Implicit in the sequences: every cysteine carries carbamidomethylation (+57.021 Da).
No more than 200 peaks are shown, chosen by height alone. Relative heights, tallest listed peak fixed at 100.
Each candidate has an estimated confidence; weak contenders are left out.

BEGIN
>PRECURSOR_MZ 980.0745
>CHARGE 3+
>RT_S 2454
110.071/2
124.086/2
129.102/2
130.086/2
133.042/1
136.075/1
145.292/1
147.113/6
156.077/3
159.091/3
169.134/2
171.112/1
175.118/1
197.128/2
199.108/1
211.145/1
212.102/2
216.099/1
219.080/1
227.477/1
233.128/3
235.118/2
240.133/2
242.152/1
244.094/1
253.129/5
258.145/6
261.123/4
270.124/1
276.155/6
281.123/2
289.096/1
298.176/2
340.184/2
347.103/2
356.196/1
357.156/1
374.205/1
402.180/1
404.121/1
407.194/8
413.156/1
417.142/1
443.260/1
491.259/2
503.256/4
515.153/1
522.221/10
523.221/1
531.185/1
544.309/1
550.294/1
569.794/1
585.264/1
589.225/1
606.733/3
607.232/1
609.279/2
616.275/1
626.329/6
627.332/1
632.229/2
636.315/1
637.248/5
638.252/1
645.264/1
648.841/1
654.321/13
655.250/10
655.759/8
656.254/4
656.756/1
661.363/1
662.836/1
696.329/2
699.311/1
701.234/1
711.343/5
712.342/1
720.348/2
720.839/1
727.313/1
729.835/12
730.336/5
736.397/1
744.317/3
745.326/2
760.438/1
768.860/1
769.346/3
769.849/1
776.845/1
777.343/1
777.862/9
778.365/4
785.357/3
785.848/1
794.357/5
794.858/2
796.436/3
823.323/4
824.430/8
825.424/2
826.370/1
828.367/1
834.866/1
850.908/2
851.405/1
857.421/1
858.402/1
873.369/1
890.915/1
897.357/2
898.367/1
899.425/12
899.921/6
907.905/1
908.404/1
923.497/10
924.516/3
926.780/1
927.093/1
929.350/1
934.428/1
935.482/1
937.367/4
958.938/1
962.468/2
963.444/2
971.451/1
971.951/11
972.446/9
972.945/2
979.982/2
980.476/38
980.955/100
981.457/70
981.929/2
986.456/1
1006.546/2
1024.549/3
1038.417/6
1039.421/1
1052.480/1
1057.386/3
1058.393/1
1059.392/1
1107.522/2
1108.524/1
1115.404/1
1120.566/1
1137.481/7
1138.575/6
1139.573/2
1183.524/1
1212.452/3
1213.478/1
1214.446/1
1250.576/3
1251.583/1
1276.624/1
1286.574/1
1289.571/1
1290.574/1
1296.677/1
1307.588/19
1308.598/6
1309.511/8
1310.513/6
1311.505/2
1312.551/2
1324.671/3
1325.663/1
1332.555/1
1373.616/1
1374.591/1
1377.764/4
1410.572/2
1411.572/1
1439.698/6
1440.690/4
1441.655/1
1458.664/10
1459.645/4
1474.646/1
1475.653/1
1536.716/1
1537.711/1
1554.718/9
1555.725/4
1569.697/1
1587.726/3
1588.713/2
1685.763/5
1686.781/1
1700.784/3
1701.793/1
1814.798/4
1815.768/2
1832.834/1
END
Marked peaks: 156.077 y1, 253.129 y2, 413.156 y3, 609.279 y5, 929.350 y7, 1115.404 y9, 1212.452 y10, 606.733 y10(2+), 1309.511 y11, 655.250 y11(2+), 1410.572 y12, 242.152 b2, 402.180 b3, 645.264 b5, 857.421 b7, 986.456 b8, 1332.555 b11, 235.118 y2-18, 727.313 b6-17, 110.071 immonium H, 133.042 immonium C(cam), 607.232 y10(2+) iso1, 1310.513 y11 iso1, 1411.572 y12 iso1
Matches:
1. IQCQDVLECADPVTPPGECCPVCPH [probable, 90%]
Elemental formula: C120H188N34O42S5; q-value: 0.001; Protein: Collagen type V alpha 2 chain (COL5A2, F1N2Y2); Position in protein: 74-98; Species: Bos taurus; Observed mass: 2937.202 Da; Peptide ends: one end was not made by the enzyme

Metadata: The sample originates from Bos taurus. Rumen epithelium ground in liquid nitrogen, lysed in urea buffer, reduced, alkylated, acetone precipitated, trypsin digested and C18 desalted. Label-free nanoLC-MS/MS on a C18 column with a Q Exactive HF, data-dependent top-40 HCD. Sample conditions: strain: Holstein; material: rumen epithelium. The protease here was trypsin. The measurements used Q Exactive HF as the mass spectrometer and HCD for fragmentation.